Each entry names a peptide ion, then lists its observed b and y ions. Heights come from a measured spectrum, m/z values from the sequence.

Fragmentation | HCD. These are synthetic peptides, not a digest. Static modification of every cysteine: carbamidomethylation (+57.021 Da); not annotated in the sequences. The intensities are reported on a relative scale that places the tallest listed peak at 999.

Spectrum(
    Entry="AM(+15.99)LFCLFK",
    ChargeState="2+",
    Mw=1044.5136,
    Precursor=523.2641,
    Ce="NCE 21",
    mzs=[147.113, 219.080, 294.181, 332.164, 407.265, 414.228, 479.232, 487.746, 567.296, 639.263, 714.364, 752.347, 827.448, 899.415, 974.484],
    intensities=[130, 559, 190, 170, 50, 10, 40, 260, 160, 20, 370, 90, 999, 70, 20],
    label=["y1", "b2", "y2", "b3", "y3", "y6++", "b4", "y7++", "y4", "b5", "y5", "b6", "y6", "b7", "y7"]
)

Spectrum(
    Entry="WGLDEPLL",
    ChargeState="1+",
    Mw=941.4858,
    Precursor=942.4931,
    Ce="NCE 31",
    mzs=[244.108, 245.186, 342.239, 357.192, 471.281, 472.219, 601.262, 698.314, 811.398],
    intensities=[330, 250, 999, 100, 60, 300, 280, 50, 80],
    label=["b2", "y2", "y3", "b3", "y4", "b4", "b5", "b6", "b7"]
)

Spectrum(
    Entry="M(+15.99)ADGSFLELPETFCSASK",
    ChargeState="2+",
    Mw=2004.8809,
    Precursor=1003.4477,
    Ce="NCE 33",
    mzs=[147.113, 219.080, 234.145, 305.182, 334.107, 391.128, 392.214, 478.160, 552.245, 625.229, 699.313, 738.313, 800.361, 867.355, 929.403, 980.439, 1026.456, 1139.540, 1268.583, 1381.667],
    intensities=[30, 160, 40, 30, 100, 90, 80, 60, 160, 40, 110, 30, 160, 50, 40, 20, 999, 290, 190, 130],
    label=["y1", "b2", "y2", "y3", "b3", "b4", "y4", "b5", "y5", "b6", "y6", "b7", "y7", "b8", "y8", "b9", "y9", "y10", "y11", "y12"]
)

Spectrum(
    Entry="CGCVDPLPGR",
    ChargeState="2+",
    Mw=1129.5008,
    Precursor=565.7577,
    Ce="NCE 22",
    mzs=[175.119, 218.059, 232.140, 329.193, 378.090, 442.277, 457.232, 477.158, 539.330, 592.185, 654.357, 753.425, 802.322, 899.375, 913.456, 970.477],
    intensities=[10, 100, 30, 669, 400, 30, 100, 250, 999, 579, 589, 280, 440, 10, 140, 60],
    label=["y1", "b2", "y2", "y3", "b3", "y4", "y8++", "b4", "y5", "b5", "y6", "y7", "b7", "b8", "y8", "y9"]
)